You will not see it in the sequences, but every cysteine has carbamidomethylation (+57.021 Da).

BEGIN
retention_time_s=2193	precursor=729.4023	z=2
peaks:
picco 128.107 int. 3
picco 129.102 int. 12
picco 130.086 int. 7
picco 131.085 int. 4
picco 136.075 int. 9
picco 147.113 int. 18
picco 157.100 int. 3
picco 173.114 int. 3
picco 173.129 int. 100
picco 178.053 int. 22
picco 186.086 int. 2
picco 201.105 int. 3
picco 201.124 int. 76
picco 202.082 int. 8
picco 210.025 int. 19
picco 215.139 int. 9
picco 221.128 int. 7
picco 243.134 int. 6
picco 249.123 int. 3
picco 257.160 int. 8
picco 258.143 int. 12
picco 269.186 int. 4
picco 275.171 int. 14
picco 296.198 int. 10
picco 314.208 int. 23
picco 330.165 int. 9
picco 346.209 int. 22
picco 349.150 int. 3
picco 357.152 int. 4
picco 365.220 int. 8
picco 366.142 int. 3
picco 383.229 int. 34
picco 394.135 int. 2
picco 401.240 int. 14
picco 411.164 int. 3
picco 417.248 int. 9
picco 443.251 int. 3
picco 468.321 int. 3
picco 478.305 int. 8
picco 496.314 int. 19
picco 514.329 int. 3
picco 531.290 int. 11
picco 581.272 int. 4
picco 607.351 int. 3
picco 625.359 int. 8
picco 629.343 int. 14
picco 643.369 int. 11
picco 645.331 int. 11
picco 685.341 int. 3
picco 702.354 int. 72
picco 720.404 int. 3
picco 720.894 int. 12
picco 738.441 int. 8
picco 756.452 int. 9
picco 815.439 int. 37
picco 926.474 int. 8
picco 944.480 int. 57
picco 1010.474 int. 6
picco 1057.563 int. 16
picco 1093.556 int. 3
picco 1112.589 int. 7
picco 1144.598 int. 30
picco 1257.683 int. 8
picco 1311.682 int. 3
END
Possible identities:
* SILSIEIGNNAAQK: 99%
Formula: C62H108N18O22; Mass error: +1.0 ppm; Bonds covered: 12 of 13; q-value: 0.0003; Taxon: Dictyostelium discoideum; Stretches of unproven order: S1-I2
Assignments:
ion	m/z
y1-H2O	129.10
y1-NH3	130.09
y1	147.11
a2	173.13
int NA	186.09
b2	201.12
int IE-CO	215.14
int IE	243.13
y2-H2O	257.16
y2-NH3	258.14
y2	275.17
b3-H2O	296.20
b3	314.21
int SIE	330.17
y3	346.21
int GNNA	357.15
b4-H2O	383.23
b4	401.24
y4	417.25
int LSIE	443.25
b5-H2O	496.31
b5	514.33
y5	531.29
b6-H2O	625.36
y12^2+	629.34
b6	643.37
y6	645.33
y7	702.35
precursor-H2O^2+	720.40
precursor-NH3^2+	720.89
b7-H2O	738.44
b7	756.45
y8	815.44
y9-H2O	926.47
y9	944.48
y10	1057.56
b11	1112.59
y11	1144.60
y12	1257.68
b13	1311.68

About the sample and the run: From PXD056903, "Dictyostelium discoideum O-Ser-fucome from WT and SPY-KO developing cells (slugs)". The sample originates from Dictyostelium discoideum. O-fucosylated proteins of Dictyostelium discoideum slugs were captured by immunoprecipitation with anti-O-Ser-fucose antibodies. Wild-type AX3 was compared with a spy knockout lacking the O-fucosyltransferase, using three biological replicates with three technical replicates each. The peptides result from digestion with trypsin. Mass spectrometer: Q Exactive Plus. Fragmentation method: HCD.